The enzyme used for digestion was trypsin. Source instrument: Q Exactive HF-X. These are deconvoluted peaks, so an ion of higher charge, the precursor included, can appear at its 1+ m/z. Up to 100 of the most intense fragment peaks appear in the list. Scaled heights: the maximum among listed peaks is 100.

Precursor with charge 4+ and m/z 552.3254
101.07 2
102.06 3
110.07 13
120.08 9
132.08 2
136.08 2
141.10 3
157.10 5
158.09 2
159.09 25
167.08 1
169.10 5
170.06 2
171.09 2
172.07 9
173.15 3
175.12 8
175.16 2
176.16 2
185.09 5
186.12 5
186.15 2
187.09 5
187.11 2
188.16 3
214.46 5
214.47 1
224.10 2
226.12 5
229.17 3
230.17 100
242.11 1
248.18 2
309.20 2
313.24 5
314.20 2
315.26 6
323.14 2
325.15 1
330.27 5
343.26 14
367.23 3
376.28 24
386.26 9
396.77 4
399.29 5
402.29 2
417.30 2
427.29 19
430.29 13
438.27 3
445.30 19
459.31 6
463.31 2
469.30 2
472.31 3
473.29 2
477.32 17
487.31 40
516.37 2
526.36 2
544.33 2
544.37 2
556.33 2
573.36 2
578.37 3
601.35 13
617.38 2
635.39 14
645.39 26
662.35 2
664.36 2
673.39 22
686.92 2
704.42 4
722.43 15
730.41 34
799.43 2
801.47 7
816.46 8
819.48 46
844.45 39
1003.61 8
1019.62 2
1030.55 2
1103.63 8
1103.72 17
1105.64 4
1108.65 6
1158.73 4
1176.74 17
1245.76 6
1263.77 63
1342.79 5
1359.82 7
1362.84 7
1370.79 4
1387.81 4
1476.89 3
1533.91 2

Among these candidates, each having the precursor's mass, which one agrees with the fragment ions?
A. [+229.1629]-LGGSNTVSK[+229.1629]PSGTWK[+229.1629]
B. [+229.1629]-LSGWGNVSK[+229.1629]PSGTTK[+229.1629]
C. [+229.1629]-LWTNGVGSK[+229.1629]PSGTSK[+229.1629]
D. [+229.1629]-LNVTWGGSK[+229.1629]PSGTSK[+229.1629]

Choice B ([+229.1629]-LSGWGNVSK[+229.1629]PSGTTK[+229.1629]). Matching the b and y ions to the spectrum gives 3 for A, 19 for B, 3 for C and 3 for D.

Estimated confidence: high
Ion assignments: y1+ = 376.28, y2+ = 477.32, y3+ = 578.37, y4+ = 635.39, y5+ = 722.43, y6+ = 819.48, y7+ = 1176.74, y8+ = 1263.77, y9+ = 1362.84, y10+ = 1476.89, y11+ = 1533.91, b1+ = 343.26, b2+ = 430.29, b3+ = 487.31, b4+ = 673.39, b5+ = 730.41, b6+ = 844.45, b8+ = 1030.55, b9+ = 1387.81, y4-H2O+ = 617.38, y4-H2O++ = 309.20, y5-H2O+ = 704.42, y6-H2O+ = 801.47, y7-H2O+ = 1158.73, y8-H2O+ = 1245.76, b3-H2O+ = 469.30, b9-NH3+ = 1370.79, a1+ = 315.26, a2+ = 402.29, a3+ = 459.31, a4+ = 645.39, a6+ = 816.46, a9+ = 1359.82, PS-CO internal = 157.10, PS-H2O internal = 167.08, VS-H2O internal = 169.10, GN internal = 172.07, PS internal = 185.09, VS internal = 187.11, PSG-H2O internal = 224.10, PSG internal = 242.11, SK[+229.1629]-CO internal = 417.30, SK[+229.1629]-H2O internal = 427.29, SK[+229.1629] internal = 445.30, VSK[+229.1629]-H2O internal = 526.36, VSK[+229.1629] internal = 544.37, W immonium = 159.09, whole tag = 230.17